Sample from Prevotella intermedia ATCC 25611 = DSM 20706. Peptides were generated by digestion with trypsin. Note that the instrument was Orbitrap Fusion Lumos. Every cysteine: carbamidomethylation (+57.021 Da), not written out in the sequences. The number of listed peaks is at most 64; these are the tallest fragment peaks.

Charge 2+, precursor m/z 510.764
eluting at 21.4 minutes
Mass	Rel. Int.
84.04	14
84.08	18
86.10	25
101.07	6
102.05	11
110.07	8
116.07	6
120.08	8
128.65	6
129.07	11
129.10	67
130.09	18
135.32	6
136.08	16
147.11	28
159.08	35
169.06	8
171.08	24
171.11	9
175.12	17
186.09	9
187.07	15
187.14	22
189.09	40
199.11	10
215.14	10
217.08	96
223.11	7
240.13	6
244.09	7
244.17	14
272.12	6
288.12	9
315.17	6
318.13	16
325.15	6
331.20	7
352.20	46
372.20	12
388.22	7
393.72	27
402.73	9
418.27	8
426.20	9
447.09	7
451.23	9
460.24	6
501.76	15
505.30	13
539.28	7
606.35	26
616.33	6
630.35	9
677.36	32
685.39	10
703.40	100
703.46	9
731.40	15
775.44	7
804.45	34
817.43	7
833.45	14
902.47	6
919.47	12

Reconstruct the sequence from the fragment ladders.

The precursor appears at m/z 510.764 with charge 2+; its neutral mass is 1019.513 Da.

y-ion ladder, read starting at the C-terminus, from H2O plus a proton (19.018):
y1 147.11: +128.09 = K
y(n) 418.27: +271.16 = an unresolved gap
y(n) 505.30: +87.03 = S
y(n) 606.35: +101.05 = T
y(n) 703.40: +97.05 = P
y(n) 804.45: +101.05 = T
y(n) 919.47: +115.02 = D
End of the y ladder to MH+: 101.05 = T

We read the b series from the N-terminus, starting from a proton (1.007):
b2 217.08: +216.07 = possibly D + T, or E + S (order not shown)
b3 318.13: +101.05 = T

Putting the steps together: TDTPTS<271.16>K. This is not a full sequence.

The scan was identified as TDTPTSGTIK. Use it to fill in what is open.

271.16: GTI, 271.153 by calculation
Whole peptide: calculated 1019.514 Da, measured 1019.513.

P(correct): 0.99
Assignments: y1+ (147.11), y4+ (418.27), y5+ (505.30), y6+ (606.35), y7+ (703.40), y7++ (352.20), y8+ (804.45), y8++ (402.73), y9+ (919.47), y9++ (460.24), b2+ (217.08), b3+ (318.13), y1-H2O+ (129.10), y1-NH3+ (130.09), y7-H2O+ (685.39), y8-H2O++ (393.72), y9-H2O++ (451.23), a2+ (189.09), prec-H2O++ (501.76), int TP-CO (171.11), int TI-CO (187.14), int TP (199.11), int TI (215.14), K-NH3 immonium (84.08), L/I immonium (86.10)
Looks chimeric with: TGETGIESPK, charge 2, m/z 509.76; its peaks: b2+ (159.08), y2+ (244.17), b3+ (288.12), y3+ (331.20), y6+ (630.35), y7+ (731.40)